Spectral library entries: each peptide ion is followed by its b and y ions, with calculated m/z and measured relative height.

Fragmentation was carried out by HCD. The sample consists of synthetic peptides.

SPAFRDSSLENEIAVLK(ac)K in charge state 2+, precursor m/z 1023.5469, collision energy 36
147.11 13 y1
185.09 5 b2
256.13 13 b3
317.22 100 y2
430.30 41 y3
529.37 13 y4
545.76 12 b10 2+
600.41 18 y5
602.78 32 b11 2+
667.30 86 b12 2+
674.33 6 b6
723.85 5 b13 2+
761.36 5 b7
848.39 11 b8
961.47 15 b9
1090.52 36 b10
1204.56 15 b11
1333.60 57 b12
1446.69 5 b13
1517.72 15 b14
1616.79 13 b15
1729.88 7 b16

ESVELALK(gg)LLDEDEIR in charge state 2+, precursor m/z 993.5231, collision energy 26
175.12 10 y1
217.08 2 b2
288.20 8 y2
316.15 4 b3
417.25 7 y3
445.19 11 b4
532.27 9 y4
558.28 11 b5
622.83 3 y9 2+
629.31 24 b6
661.32 17 y5
679.37 4 y10 2+
714.89 6 y11 2+
742.40 15 b7
771.43 19 y12 2+
776.34 47 y6
835.95 16 y13 2+
885.49 6 y14 2+
889.43 47 y7
984.54 100 b8
1002.51 62 y8
1097.62 13 b9
1210.70 15 b10
1244.65 47 y9
1325.73 8 b11
1357.73 38 y10
1428.77 31 y11
1541.85 8 y12
1569.80 4 b13
1698.84 3 b14
1811.93 4 b15

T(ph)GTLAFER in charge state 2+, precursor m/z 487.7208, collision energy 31
175.12 13 y1
239.04 1 b2
304.16 6 y2
318.18 1 y5 2+
340.09 4 b3
451.23 33 y3
522.27 100 y4
635.35 36 y5
736.40 3 y6
793.42 5 y7

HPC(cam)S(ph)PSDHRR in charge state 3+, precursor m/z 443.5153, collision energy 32
175.12 23 y1
234.64 100 y3 2+
235.12 25 b2
331.22 3 y2
384.20 43 y6 2+
468.28 13 y3
596.24 4 y9 2+

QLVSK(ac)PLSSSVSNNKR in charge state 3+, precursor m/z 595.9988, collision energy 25
242.15 8 b2
341.22 6 b3
428.25 1 b4
446.24 1 y8 2+
489.75 5 y9 2+
546.29 2 y10 2+
594.82 100 y11 2+
598.36 1 b5
618.33 5 y5
679.87 14 y12 2+
717.40 1 y6
723.39 59 y13 2+
772.92 48 y14 2+
804.43 2 y7
829.47 3 y15 2+
891.46 3 y8
978.50 5 y9
1188.63 4 y11

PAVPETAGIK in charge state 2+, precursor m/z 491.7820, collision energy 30
147.11 6 y1
169.10 81 b2
268.17 26 b3
317.22 3 y3
358.20 9 y7 2+
388.26 2 y4
407.74 3 y8 2+
489.30 6 y5
618.35 3 y6
715.40 100 y7
723.37 1 b8
814.47 21 y8
885.50 14 y9

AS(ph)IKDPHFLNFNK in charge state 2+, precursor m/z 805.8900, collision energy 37
147.11 18 y1
261.16 36 y2
408.22 16 y3
460.24 4 y7 2+
508.77 11 y8 2+
522.27 31 y4
630.33 5 y10 2+
635.35 29 y5
782.42 35 y6
919.48 21 y7
1016.53 100 y8
1131.56 14 y9
1259.65 5 y10

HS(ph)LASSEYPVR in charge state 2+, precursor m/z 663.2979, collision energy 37
175.12 59 y1
305.06 33 b2
371.24 100 y3
418.15 6 b3
489.19 5 b4
534.30 62 y4
750.38 18 y6
837.41 60 y7
908.45 77 y8
1021.53 72 y9
1188.53 4 y10

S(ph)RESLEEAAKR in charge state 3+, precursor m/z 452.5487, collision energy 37
175.12 54 y1
187.63 8 y3 2+
223.15 21 y4 2+
287.67 4 y5 2+
303.21 25 y2
324.11 1 b2
352.19 2 y6 2+
374.25 63 y3
445.29 100 y4
453.15 4 b3
540.18 21 b4
574.33 80 y5
653.27 10 b5
703.37 32 y6
782.31 5 b6
911.35 1 b7

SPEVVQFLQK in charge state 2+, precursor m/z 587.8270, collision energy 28
147.11 19 y1
185.09 49 b2
275.17 18 y2
314.13 81 b3
381.73 3 y6 2+
388.26 14 y3
413.20 48 b4
495.78 2 y8 2+
512.27 17 b5
535.32 32 y4
544.31 100 y9 2+
640.33 7 b6
663.38 44 y5
762.45 91 y6
787.40 7 b7
861.52 47 y7
900.48 5 b8
990.56 40 y8
1028.54 3 b9
1087.61 1 y9

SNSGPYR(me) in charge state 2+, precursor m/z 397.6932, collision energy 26
189.13 27 y1
202.08 43 b2
253.64 2 y4 2+
289.11 5 b3
352.20 6 y2
449.25 63 y3
506.27 56 y4
593.30 100 y5
707.35 2 y6

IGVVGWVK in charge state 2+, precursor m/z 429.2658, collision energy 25
147.11 3 y1
171.11 19 b2
246.18 3 y2
270.18 14 b3
344.21 7 y6 2+
369.25 2 b4
432.26 2 y3
489.28 26 y4
588.35 47 y5
687.42 30 y6
744.44 100 y7

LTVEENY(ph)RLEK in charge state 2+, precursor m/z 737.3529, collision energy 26
147.11 20 y1
215.14 21 b2
276.16 11 y2
314.21 2 b3
389.24 2 y3
443.25 11 b4
516.23 7 y7 2+
545.34 5 y4
572.29 2 b5
580.75 38 y8 2+
599.78 2 b9 2+
630.29 100 y9 2+
664.30 17 b10 2+
680.81 64 y10 2+
788.37 8 y5
902.41 26 y6
1031.46 21 y7
1085.47 5 b8
1160.50 35 y8
1198.55 11 b9
1259.57 24 y9
1327.59 25 b10